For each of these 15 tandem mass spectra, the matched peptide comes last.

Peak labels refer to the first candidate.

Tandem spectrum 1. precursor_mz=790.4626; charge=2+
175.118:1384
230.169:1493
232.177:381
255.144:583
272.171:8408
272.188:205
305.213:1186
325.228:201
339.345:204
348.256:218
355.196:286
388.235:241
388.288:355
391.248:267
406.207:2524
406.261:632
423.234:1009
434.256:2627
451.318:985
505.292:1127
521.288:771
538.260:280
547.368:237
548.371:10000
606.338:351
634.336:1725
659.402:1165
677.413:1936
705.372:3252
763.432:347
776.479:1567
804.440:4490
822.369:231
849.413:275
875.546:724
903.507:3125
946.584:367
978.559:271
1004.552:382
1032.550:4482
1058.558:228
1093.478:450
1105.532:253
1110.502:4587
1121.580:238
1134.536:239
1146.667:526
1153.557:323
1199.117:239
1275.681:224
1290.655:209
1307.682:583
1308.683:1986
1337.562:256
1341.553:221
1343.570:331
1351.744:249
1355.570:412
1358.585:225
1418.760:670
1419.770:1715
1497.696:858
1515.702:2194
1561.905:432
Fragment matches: 305.213: intact tag | 406.261: a1 | 434.256: b1 | 451.318: y1 | 505.292: b2 | 548.371: y2 | 606.338: a3 | 634.336: b3 | 659.402: y3-H2O | 677.413: y3 | 705.372: b4 | 776.479: y4 | 804.440: b5 | 875.546: y5 | 903.507: b6 | 946.584: y6 | 1004.552: a7 | 1032.550: b7 | 1146.667: y8
Matches:
1. [TMTpro]-EAEAVVEPK[TMTpro]	0.99
Mass error: -0.5 ppm
Intensity explained: 52%
Bonds covered: 8 of 8

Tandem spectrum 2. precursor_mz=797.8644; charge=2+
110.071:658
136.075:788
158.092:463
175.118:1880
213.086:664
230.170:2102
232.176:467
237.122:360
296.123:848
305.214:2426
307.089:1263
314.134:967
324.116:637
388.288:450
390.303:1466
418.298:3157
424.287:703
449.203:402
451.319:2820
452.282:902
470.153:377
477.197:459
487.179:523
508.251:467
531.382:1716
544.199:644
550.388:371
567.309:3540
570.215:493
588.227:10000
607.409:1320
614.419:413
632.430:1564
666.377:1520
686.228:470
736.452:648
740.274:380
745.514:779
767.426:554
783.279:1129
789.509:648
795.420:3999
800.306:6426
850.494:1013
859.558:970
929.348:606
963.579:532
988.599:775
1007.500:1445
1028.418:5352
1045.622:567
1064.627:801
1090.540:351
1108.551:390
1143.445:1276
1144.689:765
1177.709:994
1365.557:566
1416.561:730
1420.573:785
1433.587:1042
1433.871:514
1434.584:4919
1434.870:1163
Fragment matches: 136.075: immonium Y | 158.092: y1-NH3 | 175.118: y1 | 213.086: int. PD | 296.123: int. PDT-H2O | 305.214: intact tag | 307.089: y2-NH3 | 314.134: int. PDT | 324.116: y2 | 424.287: a1 | 452.282: b1 | 470.153: y3-NH3 | 477.197: int. PDTY | 487.179: y3 | 567.309: b2 | 570.215: y4-H2O | 588.227: y4 | 666.377: b3 | 686.228: y5-NH3 | 767.426: a4 | 783.279: y6-NH3 | 795.420: b4 | 800.306: y6 | 929.348: y7 | 1007.500: b6 | 1028.418: y8 | 1090.540: b7-H2O | 1108.551: b7 | 1143.445: y9
Matches:
1. [+304.2071]-FDVEPDTYC[+45.9877]R	0.90

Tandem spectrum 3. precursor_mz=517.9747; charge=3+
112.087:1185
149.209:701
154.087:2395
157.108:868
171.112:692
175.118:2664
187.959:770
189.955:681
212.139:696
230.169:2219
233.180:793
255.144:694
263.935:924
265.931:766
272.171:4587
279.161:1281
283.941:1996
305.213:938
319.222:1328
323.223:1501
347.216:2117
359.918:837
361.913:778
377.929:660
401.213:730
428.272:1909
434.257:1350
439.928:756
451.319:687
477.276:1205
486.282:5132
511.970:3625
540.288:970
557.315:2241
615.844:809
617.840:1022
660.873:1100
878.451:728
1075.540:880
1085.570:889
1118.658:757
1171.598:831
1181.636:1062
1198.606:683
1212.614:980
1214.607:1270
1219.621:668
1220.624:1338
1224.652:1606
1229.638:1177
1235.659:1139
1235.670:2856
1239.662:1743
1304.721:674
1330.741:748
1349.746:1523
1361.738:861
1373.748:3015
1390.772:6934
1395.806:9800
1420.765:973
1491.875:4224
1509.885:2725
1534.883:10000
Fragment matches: 112.087: immonium R-NH3 | 157.108: y1-H2O | 175.118: y1 | 255.144: y2-NH3 | 272.171: y2 | 279.161: y4(2+) | 305.213: intact tag | 428.272: y3 | 434.257: b1 | 511.970: precursor-H2O(3+) | 540.288: y4-NH3 | 557.315: y4 | 1118.658: y6
Matches:
1. [TMTpro]-EK[TMTpro]EERPR	0.99
Mass error: -0.2 ppm
Intensity explained: 20%
Bonds covered: 5 of 6

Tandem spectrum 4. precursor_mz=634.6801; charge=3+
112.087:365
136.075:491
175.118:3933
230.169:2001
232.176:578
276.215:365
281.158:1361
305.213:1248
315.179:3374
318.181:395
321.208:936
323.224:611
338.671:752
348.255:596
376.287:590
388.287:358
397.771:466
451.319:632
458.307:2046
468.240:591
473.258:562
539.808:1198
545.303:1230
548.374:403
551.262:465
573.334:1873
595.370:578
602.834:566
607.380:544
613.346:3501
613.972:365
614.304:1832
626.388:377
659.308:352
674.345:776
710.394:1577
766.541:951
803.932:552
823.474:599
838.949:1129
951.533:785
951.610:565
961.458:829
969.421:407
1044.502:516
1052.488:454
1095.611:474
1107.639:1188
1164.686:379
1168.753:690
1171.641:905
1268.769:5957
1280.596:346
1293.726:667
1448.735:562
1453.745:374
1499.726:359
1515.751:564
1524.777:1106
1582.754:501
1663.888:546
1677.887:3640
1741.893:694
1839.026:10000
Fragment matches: 112.087: immonium R-NH3 | 175.118: y1 | 305.213: intact tag | 397.771: b2(2+) | 545.303: y4 | 613.346: precursor-CH4SO(3+) | 674.345: y5 | 766.541: a2 | 961.458: y8 | 1164.686: b6-CH4SO | 1293.726: b7-CH4SO
Matches:
1. [TMTpro]-GK[TMTpro]M[Oxidation]SAEEQLER	0.90
Mass error: +0.6 ppm
Intensity explained: 19%
Bonds covered: 5 of 10

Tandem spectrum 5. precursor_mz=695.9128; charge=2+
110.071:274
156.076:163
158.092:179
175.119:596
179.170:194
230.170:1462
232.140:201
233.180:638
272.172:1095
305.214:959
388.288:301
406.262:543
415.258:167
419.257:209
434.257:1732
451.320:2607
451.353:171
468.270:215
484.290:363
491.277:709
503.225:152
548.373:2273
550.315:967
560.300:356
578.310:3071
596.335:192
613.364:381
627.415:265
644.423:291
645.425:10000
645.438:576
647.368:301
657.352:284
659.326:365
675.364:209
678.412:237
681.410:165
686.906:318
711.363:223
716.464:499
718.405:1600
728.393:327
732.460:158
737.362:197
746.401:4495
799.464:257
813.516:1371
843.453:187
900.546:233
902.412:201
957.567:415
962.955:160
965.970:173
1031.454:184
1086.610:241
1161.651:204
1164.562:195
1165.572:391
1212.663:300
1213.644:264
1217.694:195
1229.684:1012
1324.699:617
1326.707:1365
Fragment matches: 305.214: intact tag | 406.262: a1 | 434.257: b1 | 451.320: y1 | 491.277: b2 | 548.373: y2 | 550.315: a3 | 560.300: b3-H2O | 578.310: b3 | 627.415: y3-H2O | 645.425: y3 | 647.368: a4 | 657.352: b4-H2O | 675.364: b4 | 686.906: precursor-H2O(2+) | 716.464: y4 | 718.405: a5 | 728.393: b5-H2O | 746.401: b5 | 813.516: y5 | 843.453: b6 | 900.546: y6 | 957.567: y7
Matches:
1. [TMTpro]-EGSPAPPK[TMTpro]	0.99
Mass error: -0.2 ppm
Intensity explained: 69%
Bonds covered: 7 of 7

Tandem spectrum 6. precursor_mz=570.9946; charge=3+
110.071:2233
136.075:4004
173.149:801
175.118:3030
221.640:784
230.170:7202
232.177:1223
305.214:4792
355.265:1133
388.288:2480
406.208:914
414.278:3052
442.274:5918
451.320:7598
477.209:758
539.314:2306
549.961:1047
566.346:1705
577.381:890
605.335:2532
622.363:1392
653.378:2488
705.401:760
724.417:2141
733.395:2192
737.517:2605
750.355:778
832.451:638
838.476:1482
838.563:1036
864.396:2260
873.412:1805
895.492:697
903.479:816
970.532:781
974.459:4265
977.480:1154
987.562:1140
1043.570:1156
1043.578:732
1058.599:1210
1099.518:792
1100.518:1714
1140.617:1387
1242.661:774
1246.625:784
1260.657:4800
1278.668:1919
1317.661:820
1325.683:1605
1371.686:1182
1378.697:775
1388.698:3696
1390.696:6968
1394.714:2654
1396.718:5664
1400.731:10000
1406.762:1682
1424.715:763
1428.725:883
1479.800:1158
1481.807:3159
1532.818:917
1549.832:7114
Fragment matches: 305.214: intact tag | 451.320: y1 | 566.346: y2 | 653.378: y3 | 724.417: y4 | 737.517: b1 | 838.563: b2 | 873.412: y5 | 970.532: b3-NH3 | 974.459: y6 | 987.562: b3 | 1058.599: b4 | 1260.657: b6
Matches:
1. [+304.2071]-K[+304.2071]TC[+45.9877]ASDK[+304.2071]	0.90

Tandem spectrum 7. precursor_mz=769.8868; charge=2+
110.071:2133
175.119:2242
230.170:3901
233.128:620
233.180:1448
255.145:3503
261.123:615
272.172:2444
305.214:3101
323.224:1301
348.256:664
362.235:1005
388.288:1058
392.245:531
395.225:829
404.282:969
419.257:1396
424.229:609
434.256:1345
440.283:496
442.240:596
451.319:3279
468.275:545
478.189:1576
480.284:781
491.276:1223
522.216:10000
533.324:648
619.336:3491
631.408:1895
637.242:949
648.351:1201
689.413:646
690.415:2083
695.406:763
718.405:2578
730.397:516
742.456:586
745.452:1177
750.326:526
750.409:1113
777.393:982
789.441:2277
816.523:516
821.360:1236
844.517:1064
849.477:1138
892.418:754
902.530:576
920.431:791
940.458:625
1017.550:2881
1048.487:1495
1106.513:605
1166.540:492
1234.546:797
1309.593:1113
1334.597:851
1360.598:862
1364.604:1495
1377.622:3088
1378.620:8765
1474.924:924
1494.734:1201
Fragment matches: 175.119: y1 | 255.145: y2-NH3 | 272.172: y2 | 305.214: intact tag | 362.235: b1 | 491.276: b2 | 522.216: y4 | 619.336: b3 | 637.242: y5 | 718.405: b4 | 750.326: y6 | 789.441: b5 | 821.360: y7 | 902.530: b6 | 920.431: y8 | 1017.550: b7 | 1048.487: y9 | 1166.540: b8
Matches:
1. [+304.2071]-GEQVALDC[+45.9877]TPR	0.90

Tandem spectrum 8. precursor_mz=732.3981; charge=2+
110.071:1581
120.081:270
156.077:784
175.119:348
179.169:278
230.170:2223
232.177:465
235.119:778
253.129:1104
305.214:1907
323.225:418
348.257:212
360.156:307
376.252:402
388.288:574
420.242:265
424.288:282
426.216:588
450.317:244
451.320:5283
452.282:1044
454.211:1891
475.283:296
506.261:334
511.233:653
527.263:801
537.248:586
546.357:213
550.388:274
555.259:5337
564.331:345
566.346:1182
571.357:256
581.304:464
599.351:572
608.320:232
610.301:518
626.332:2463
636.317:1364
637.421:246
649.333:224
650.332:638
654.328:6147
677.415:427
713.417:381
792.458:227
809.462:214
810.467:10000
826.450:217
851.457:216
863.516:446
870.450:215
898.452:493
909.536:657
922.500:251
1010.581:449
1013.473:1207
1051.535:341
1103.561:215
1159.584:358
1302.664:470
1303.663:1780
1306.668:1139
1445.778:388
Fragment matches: 120.081: immonium F | 305.214: intact tag | 360.156: int. PFD | 426.216: a1 | 451.320: y1 | 454.211: b1 | 527.263: a2 | 537.248: b2-H2O | 555.259: b2 | 566.346: y2 | 626.332: a3 | 636.317: b3-H2O | 654.328: b3 | 713.417: y3 | 792.458: y4-H2O | 810.467: y4 | 870.450: a5 | 898.452: b5 | 909.536: y5 | 1010.581: y6 | 1013.473: b6
Matches:
1. [+304.2071]-C[+45.9877]TVPFDK[+304.2071]	0.90

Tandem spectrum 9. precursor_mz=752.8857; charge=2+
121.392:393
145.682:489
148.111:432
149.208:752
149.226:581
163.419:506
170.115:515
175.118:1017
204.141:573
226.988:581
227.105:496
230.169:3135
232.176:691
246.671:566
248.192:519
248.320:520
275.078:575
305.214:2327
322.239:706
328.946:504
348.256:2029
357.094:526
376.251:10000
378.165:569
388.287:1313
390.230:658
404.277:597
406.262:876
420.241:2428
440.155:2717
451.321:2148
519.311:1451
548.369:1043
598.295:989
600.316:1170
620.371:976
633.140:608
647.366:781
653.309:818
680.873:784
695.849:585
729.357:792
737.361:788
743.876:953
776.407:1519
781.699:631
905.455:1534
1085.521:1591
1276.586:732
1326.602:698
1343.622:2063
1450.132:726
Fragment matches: 305.214: intact tag | 420.241: b1 | 451.321: y1 | 519.311: b2 | 600.316: y2 | 647.366: b3 | 729.357: y3 | 743.876: precursor-H2O(2+) | 776.407: b4 | 905.455: b5 | 1085.521: y6
Matches:
1. [+304.2071]-DVQEEC[+45.9877]K[+304.2071]	0.90

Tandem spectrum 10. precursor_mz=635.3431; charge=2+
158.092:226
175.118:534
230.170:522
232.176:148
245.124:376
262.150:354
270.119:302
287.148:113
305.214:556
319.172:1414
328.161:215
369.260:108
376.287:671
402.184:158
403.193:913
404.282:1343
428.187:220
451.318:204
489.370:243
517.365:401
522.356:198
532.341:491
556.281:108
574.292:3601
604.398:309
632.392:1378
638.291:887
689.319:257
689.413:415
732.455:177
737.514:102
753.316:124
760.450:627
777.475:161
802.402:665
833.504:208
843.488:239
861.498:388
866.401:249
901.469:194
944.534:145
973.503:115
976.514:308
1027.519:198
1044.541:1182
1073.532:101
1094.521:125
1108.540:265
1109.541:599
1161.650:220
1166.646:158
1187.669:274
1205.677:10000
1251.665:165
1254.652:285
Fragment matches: 158.092: y1-NH3 | 175.118: y1 | 245.124: y2-NH3 | 262.150: y2 | 305.214: intact tag | 376.287: a1 | 404.282: b1 | 489.370: a2 | 517.365: b2 | 574.292: y6-CH4SO | 604.398: a3 | 632.392: b3 | 638.291: y6 | 689.319: y7-CH4SO | 689.413: b4 | 732.455: a5 | 753.316: y7 | 760.450: b5 | 802.402: y8-CH4SO | 833.504: a6 | 843.488: b6-H2O | 861.498: b6 | 866.401: y8 | 944.534: b7-CH4SO
Matches:
1. [TMTpro]-VIDGATM[Oxidation]SR	0.99
Mass error: -0.2 ppm
Intensity explained: 42%
Bonds covered: 8 of 8

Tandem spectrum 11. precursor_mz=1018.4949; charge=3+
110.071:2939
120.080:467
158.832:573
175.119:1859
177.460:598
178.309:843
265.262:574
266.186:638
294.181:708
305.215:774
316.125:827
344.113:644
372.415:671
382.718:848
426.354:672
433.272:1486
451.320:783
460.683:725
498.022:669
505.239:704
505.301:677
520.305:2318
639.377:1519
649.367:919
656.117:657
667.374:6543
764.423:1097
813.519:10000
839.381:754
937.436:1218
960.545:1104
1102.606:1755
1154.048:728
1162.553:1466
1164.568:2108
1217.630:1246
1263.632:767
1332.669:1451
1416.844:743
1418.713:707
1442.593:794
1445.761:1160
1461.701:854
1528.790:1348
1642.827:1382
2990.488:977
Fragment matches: 110.071: immonium H | 120.080: immonium F | 175.119: y1 | 294.181: int. PPV | 305.215: intact tag | 433.272: b1 | 520.305: b2 | 639.377: a3 | 649.367: b3-H2O | 667.374: b3 | 764.423: b4 | 813.519: y7 | 960.545: b6 | 1102.606: y10 | 1217.630: y11 | 1332.669: y12 | 1445.761: y13 | 1461.701: b10 | 1528.790: y14-CH4SO | 1642.827: y15-CH4SO
Matches:
1. [+304.2071]-QSFPPVC[+45.9877]THNM[+15.9949]LDDSSDPILTTIR	0.90

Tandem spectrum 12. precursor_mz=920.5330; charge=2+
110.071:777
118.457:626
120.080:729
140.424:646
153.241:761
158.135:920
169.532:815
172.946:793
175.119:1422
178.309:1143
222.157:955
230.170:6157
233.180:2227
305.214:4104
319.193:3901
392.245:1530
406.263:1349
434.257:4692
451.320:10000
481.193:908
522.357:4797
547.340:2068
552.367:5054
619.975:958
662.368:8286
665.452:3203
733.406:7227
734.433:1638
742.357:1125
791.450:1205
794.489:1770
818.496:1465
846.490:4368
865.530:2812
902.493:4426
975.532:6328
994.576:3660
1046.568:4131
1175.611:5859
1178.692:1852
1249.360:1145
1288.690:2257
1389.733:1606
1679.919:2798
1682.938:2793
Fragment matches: 305.214: intact tag | 406.263: a1 | 434.257: b1 | 451.320: y1 | 547.340: b2 | 552.367: y2 | 662.368: b3 | 665.452: y3 | 733.406: b4 | 794.489: y4 | 818.496: a5 | 846.490: b5 | 865.530: y5 | 975.532: b6 | 994.576: y6 | 1046.568: b7 | 1175.611: b8 | 1178.692: y8 | 1288.690: b9 | 1389.733: b10
Matches:
1. [TMTpro]-ELDAIEAELTK[TMTpro]	0.99
Mass error: +1.5 ppm
Intensity explained: 64%
Bonds covered: 10 of 10

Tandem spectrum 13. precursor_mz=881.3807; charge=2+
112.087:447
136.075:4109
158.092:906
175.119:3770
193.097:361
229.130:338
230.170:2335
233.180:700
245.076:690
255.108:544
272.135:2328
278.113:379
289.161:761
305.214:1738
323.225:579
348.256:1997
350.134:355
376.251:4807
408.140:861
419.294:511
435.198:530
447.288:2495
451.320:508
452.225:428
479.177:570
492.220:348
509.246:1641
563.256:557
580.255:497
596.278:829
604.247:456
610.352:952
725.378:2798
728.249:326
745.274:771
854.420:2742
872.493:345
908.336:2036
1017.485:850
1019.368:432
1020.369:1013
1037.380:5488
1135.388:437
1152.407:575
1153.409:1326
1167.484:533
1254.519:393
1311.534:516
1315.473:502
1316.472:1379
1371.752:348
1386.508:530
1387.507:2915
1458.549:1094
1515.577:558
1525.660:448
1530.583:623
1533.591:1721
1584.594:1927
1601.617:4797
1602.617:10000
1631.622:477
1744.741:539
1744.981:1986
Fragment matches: 112.087: immonium R-NH3 | 136.075: immonium Y | 158.092: y1-NH3 | 175.119: y1 | 245.076: int. DE | 272.135: y2-NH3 | 278.113: int. YN | 289.161: y2 | 305.214: intact tag | 348.256: a1 | 350.134: int. AYD | 376.251: b1 | 408.140: int. YDE | 419.294: a2 | 435.198: y3-NH3 | 447.288: b2 | 452.225: y3 | 479.177: int. AYDE | 492.220: y4-NH3 | 509.246: y4 | 596.278: y5 | 610.352: b3 | 725.378: b4 | 728.249: y6-NH3 | 745.274: y6 | 854.420: b5 | 908.336: y7 | 1017.485: b6 | 1019.368: y8-H2O | 1037.380: y8 | 1135.388: y9-NH3 | 1152.407: y9 | 1315.473: y10 | 1386.508: y11
Matches:
1. [+304.2071]-AAYDEYC[+45.9877]SGYNR	0.90

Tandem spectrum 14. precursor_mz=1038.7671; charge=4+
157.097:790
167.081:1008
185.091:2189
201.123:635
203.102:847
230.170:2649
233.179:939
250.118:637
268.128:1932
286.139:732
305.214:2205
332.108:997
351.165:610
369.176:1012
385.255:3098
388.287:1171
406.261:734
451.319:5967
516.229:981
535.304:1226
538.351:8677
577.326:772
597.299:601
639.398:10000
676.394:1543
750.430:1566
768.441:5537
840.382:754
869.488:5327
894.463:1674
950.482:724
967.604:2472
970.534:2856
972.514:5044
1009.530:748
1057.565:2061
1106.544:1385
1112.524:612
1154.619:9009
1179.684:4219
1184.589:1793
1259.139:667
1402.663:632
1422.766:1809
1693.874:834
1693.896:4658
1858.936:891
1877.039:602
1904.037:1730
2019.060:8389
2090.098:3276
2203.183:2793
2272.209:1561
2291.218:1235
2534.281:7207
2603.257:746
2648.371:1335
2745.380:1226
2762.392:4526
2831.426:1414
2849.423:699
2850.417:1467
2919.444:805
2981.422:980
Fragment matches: 157.097: int. PS-CO | 167.081: int. PS-H2O | 185.091: int. PS | 201.123: int. LS | 203.102: int. TT | 268.128: int. PST-H2O | 286.139: int. PST | 305.214: intact tag | 332.108: int. SED | 406.261: b1 | 451.319: y1 | 516.229: int. PSTTE | 535.304: b2 | 538.351: y2 | 639.398: y3 | 750.430: y4-H2O | 768.441: y4 | 869.488: y5 | 950.482: b20(3+) | 967.604: b3 | 970.534: y6 | 1057.565: y7 | 1154.619: y8 | 1179.684: b5 | 1259.139: b17-NH3(2+) | 1422.766: b7 | 1693.896: b9 | 1904.037: b11 | 2019.060: b12 | 2090.098: b13 | 2203.183: b14 | 2272.209: b15-H2O | 2534.281: b17 | 2745.380: b19-NH3 | 2762.392: b19 | 2831.426: b20-H2O | 2849.423: b20 | 2850.417: b20 isotope
Matches:
1. [+304.2071]-TEK[+304.2071]PDQDRDPIDALSEDLDSC[+45.9877]PSTTETSK[+304.2071]	0.90

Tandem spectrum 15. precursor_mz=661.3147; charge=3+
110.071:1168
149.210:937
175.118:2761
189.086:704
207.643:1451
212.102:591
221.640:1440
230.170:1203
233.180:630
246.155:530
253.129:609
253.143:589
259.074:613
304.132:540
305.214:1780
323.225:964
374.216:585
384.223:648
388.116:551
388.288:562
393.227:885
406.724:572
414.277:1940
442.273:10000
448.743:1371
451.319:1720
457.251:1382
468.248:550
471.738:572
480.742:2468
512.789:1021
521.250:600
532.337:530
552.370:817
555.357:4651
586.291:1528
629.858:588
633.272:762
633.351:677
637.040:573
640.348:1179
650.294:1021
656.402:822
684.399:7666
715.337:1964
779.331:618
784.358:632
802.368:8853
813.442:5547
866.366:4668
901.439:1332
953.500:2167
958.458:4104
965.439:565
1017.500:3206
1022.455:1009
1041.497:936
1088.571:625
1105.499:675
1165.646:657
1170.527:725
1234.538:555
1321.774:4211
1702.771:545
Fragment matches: 110.071: immonium H | 175.118: y1 | 221.640: b1(2+) | 246.155: y2 | 304.132: int. M[Oxidation]GV | 305.214: intact tag | 374.216: y3 | 414.277: a1 | 442.273: b1 | 457.251: y4-CH4SO | 471.738: b5-H2O(2+) | 480.742: b5(2+) | 521.250: y4 | 555.357: b2 | 586.291: y5-CH4SO | 633.272: y5-NH3 | 650.294: y5 | 656.402: a3 | 684.399: b3 | 715.337: y6-CH4SO | 779.331: y6 | 802.368: y7-CH4SO | 813.442: b4 | 866.366: y7 | 901.439: y8-CH4SO | 953.500: b6-CH4SO | 958.458: y9-CH4SO | 965.439: y8 | 1017.500: b6 | 1022.455: y9 | 1105.499: y10-CH4SO | 1234.538: y11-CH4SO
Matches:
1. [TMTpro]-HLEEM[Oxidation]GVSEEM[Oxidation]QAR	0.99
Mass error: +0.9 ppm
Intensity explained: 73%
Bonds covered: 13 of 13

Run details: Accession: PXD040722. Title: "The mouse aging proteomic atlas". Biological source: Mus musculus. Cleaved with trypsin. Instrument: Orbitrap Fusion Lumos.